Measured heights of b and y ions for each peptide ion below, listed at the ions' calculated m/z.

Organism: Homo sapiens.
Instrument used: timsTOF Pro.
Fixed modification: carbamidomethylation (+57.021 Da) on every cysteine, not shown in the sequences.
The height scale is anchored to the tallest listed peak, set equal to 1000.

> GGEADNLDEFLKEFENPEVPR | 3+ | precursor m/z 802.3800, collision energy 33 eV
  244.093 | 343 [b3]
  272.172 | 182 [y2]
  299.171 | 339 [y5++]
  315.130 | 696 [b4]
  356.193 | 418 [y6++]
  371.240 | 225 [y3]
  430.157 | 482 [b5]
  494.248 | 204 [y8++]
  500.283 | 100 [y4]
  544.200 | 311 [b6]
  558.770 | 136 [y9++]
  597.336 | 1000 [y5]
  622.817 | 268 [y10++]
  645.304 | 318 [b12++]
  657.284 | 361 [b7]
  679.359 | 396 [y11++]
  709.825 | 368 [b13++]
  711.378 | 496 [y6]
  752.893 | 357 [y12++]
  772.311 | 189 [b8]
  783.360 | 246 [b14++]
  817.415 | 343 [y13++]
  840.421 | 536 [y7]
  847.881 | 214 [b15++]
  874.928 | 586 [y14++]
  901.353 | 43 [b9]
  904.902 | 171 [b16++]
  931.470 | 350 [y15++]
  987.489 | 225 [y8]
  988.492 | 229 [y16++]
  1017.950 | 79 [b18++]
  1046.005 | 471 [y17++]
  1048.422 | 221 [b10]
  1067.484 | 246 [b19++]
  1081.524 | 196 [y18++]
  1116.532 | 150 [y9]
  1146.045 | 100 [y19++]
  1161.506 | 161 [b11]
  1244.627 | 43 [y10]

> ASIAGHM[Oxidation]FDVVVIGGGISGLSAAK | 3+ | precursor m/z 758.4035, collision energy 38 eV
  269.143 | 40 [b6++]
  289.187 | 154 [y3]
  376.219 | 992 [y4]
  473.708 | 561 [b9++]
  489.303 | 186 [y5]
  515.798 | 316 [y12++]
  523.242 | 368 [b10++]
  537.278 | 79 [b6]
  546.325 | 233 [y6]
  572.776 | 285 [b11++]
  622.311 | 415 [b12++]
  633.357 | 601 [y7]
  684.313 | 249 [b7]
  746.441 | 289 [y8]
  795.448 | 134 [y17++]
  803.462 | 170 [y9]
  831.382 | 126 [b8]
  860.484 | 221 [y10]
  917.505 | 1000 [y11]
  946.409 | 198 [b9]
  1030.589 | 103 [y12]
  1045.477 | 138 [b10]
  1144.546 | 289 [b11]
  1228.726 | 47 [y14]
  1243.614 | 213 [b12]

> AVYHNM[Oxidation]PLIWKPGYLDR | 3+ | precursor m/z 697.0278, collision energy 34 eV
  290.146 | 104 [y2]
  360.687 | 212 [y6++]
  366.660 | 248 [b6++]
  415.187 | 264 [b7++]
  424.735 | 203 [y7++]
  471.235 | 313 [b4]
  471.729 | 209 [b8++]
  517.775 | 187 [y8++]
  566.293 | 68 [y4]
  585.278 | 156 [b5]
  621.310 | 248 [b10++]
  623.315 | 187 [y5]
  679.385 | 193 [y11++]
  685.358 | 156 [b11++]
  720.367 | 1000 [y6]
  732.313 | 549 [b6]
  809.924 | 368 [y13++]
  829.366 | 34 [b7]
  848.462 | 258 [y7]
  878.454 | 184 [y14++]
  942.450 | 95 [b8]
  959.985 | 166 [y15++]
  1034.542 | 129 [y8]
  1055.534 | 138 [b9]
  1147.626 | 184 [y9]
  1260.710 | 147 [y10]
  1357.763 | 163 [y11]

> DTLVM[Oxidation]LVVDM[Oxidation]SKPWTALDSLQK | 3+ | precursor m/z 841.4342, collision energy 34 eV
  330.166 | 826 [b3]
  429.234 | 478 [b4]
  576.270 | 478 [b5]
  579.811 | 859 [y10++]
  590.314 | 228 [y5]
  643.859 | 620 [y11++]
  687.375 | 467 [y12++]
  689.354 | 446 [b6]
  703.398 | 261 [y6]
  760.893 | 370 [y13++]
  788.422 | 489 [b7]
  818.406 | 783 [y14++]
  867.940 | 598 [y15++]
  874.934 | 576 [b15++]
  875.483 | 478 [y8]
  887.491 | 250 [b8]
  917.474 | 913 [y16++]
  974.016 | 717 [y17++]
  1047.534 | 1000 [y18++]
  1097.068 | 674 [y19++]
  1149.553 | 283 [b10]
  1153.610 | 870 [y20++]
  1158.615 | 217 [y10]
  1286.710 | 750 [y11]

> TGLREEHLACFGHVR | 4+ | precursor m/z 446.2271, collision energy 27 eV
  206.127 | 565 [y3++]
  274.187 | 506 [y2]
  388.187 | 303 [y6++]
  411.246 | 476 [y3]
  412.206 | 428 [b7++]
  423.706 | 298 [y7++]
  428.262 | 60 [b4]
  468.268 | 1000 [y4]
  468.749 | 280 [b8++]
  480.248 | 208 [y8++]
  504.267 | 542 [b9++]
  557.304 | 303 [b5]
  584.282 | 351 [b10++]
  615.336 | 470 [y5]
  686.327 | 161 [b12++]
  686.347 | 631 [b6]
  775.367 | 607 [y6]
  823.406 | 232 [b7]
  846.404 | 506 [y7]
  959.488 | 143 [y8]
  1007.527 | 167 [b9]

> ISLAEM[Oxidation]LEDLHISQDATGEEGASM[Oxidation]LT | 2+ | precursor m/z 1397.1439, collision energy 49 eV
  380.185 | 624 [y3]
  467.217 | 388 [y4]
  595.276 | 647 [y6]
  724.318 | 118 [y7]
  774.407 | 1000 [b7]
  903.449 | 659 [b8]
  1011.430 | 341 [y10]
  1018.476 | 118 [b9]
  1082.467 | 282 [y11]
  1131.560 | 129 [b10]
  1662.728 | 718 [y16]

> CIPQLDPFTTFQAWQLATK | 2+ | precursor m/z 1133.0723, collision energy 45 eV
  274.122 | 446 [b2]
  319.198 | 464 [y3]
  371.175 | 400 [b3]
  499.233 | 991 [b4]
  560.340 | 527 [y5]
  612.317 | 1000 [b5]
  727.344 | 573 [b6]
  746.420 | 91 [y6]
  817.457 | 455 [y7]
  824.397 | 309 [b7]
  945.515 | 391 [y8]
  1072.513 | 391 [b9]
  1092.584 | 473 [y9]
  1193.631 | 91 [y10]
  1448.688 | 191 [b12]
  1538.800 | 255 [y13]
  1653.827 | 245 [y14]

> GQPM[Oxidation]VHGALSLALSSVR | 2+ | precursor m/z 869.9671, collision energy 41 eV
  529.244 | 246 [b5]
  561.336 | 619 [y5]
  666.303 | 237 [b6]
  745.457 | 85 [y7]
  794.361 | 568 [b8]
  832.489 | 407 [y8]
  907.445 | 186 [b9]
  1073.631 | 1000 [y11]
  1210.690 | 186 [y12]

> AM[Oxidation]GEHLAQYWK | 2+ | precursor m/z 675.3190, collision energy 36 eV
  276.101 | 459 [b3]
  333.192 | 959 [y2]
  405.144 | 263 [b4]
  496.255 | 1000 [y3]
  542.203 | 464 [b5]
  624.314 | 124 [y4]
  655.287 | 500 [b6]
  695.351 | 752 [y5]
  726.324 | 490 [b7]
  808.435 | 289 [y6]
  854.383 | 500 [b8]
  945.494 | 206 [y7]
  1017.446 | 247 [b9]
  1074.537 | 211 [y8]
  1131.558 | 113 [y9]
  1203.525 | 186 [b10]

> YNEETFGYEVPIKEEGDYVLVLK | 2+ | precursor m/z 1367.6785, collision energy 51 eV
  359.265 | 1000 [y3]
  472.349 | 317 [y4]
  536.199 | 99 [b4]
  734.481 | 346 [y6]
  784.315 | 346 [b6]
  906.529 | 99 [y8]
  1164.615 | 238 [y10]
  1232.511 | 664 [b10]
  1601.915 | 406 [y14]

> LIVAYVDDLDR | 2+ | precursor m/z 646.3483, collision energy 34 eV
  227.175 | 360 [b2]
  326.244 | 542 [b3]
  397.281 | 182 [b4]
  403.230 | 405 [y3]
  518.257 | 518 [y4]
  560.344 | 162 [b5]
  633.284 | 761 [y5]
  732.352 | 1000 [y6]
  889.467 | 40 [b8]
  895.416 | 336 [y7]
  966.453 | 421 [y8]
  1065.521 | 563 [y9]
  1178.605 | 215 [y10]